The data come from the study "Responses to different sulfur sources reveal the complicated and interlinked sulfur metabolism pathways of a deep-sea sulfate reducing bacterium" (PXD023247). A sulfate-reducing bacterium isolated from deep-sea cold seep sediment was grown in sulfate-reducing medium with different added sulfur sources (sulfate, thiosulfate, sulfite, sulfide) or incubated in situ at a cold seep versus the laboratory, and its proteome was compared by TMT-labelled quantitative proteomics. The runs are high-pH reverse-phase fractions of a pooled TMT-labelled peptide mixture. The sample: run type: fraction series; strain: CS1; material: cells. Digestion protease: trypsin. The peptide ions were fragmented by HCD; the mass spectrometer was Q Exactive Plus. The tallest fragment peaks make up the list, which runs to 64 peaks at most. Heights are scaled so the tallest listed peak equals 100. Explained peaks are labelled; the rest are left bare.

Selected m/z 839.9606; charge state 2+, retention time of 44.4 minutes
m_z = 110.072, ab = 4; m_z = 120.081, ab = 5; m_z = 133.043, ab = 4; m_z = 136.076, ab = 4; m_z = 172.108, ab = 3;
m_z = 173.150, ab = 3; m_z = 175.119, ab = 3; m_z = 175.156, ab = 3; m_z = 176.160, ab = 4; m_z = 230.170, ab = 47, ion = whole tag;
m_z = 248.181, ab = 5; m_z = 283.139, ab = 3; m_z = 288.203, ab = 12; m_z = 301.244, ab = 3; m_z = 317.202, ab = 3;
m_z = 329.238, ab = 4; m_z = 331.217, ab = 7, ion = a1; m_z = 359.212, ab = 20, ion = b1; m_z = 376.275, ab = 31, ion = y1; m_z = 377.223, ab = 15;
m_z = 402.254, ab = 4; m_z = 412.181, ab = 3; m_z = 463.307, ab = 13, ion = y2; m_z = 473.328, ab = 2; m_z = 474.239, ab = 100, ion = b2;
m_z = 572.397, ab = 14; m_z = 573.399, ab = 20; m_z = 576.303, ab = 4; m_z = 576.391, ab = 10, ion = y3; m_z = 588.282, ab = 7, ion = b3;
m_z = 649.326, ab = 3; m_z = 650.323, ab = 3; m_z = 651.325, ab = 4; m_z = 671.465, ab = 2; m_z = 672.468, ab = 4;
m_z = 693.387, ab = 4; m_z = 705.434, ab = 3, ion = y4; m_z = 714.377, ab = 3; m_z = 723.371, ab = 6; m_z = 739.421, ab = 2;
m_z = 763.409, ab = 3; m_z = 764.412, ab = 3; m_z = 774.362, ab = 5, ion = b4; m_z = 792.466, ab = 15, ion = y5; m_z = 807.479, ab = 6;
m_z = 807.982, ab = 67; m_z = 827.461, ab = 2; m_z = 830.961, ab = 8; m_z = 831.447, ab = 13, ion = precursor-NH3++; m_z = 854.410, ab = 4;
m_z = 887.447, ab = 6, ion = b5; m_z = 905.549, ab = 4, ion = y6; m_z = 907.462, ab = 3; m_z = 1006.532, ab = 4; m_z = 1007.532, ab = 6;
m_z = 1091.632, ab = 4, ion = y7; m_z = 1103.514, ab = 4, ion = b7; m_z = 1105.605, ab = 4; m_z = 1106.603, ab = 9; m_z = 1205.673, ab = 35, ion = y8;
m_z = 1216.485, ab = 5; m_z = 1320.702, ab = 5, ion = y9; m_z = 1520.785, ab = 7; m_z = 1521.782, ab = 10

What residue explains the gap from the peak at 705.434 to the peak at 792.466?
Observed 87.032, residue mass 87.032, matched to serine (S).

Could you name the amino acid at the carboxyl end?
It is lysine (K).

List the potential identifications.
[TMT6plex]-EN[Deamidated]NWISELSK[TMT6plex] [firm]

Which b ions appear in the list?
b1, b2, b3, b4, b5 and b7.

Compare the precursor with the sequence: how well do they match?
Since the calculated m/z is 839.9562, the error works out to +5.2 ppm.

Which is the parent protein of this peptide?
Lysophospholipid acyltransferase family protein (E8L03_09035, A0ABX6NH81), residues 501 to 510; it is shared, with other genes numbering 1.